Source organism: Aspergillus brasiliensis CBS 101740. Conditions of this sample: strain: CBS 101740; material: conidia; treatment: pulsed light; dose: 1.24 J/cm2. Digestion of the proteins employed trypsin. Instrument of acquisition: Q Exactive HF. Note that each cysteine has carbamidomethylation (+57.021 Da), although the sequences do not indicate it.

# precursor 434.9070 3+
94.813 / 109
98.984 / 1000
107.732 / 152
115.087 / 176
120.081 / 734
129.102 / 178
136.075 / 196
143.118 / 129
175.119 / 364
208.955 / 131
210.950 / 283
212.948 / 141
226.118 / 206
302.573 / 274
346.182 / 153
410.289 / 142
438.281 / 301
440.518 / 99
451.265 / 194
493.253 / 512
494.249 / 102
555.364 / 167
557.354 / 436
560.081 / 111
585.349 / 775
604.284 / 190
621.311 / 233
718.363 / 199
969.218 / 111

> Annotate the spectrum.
{"y1": 175.12, "y3": 346.18, "y4": 493.25, "y5": 621.31, "y6": 718.36, "b4": 438.28, "b5": 585.35, "y5-17": 604.28, "a4": 410.29, "a5": 557.35, "internal PQ": 226.12, "immonium F": 120.08}

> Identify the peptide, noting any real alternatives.
1. IRPAFPQFGNR	99%

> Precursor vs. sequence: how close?
That is an error of -0.1 ppm, since the calculated m/z is 434.9070.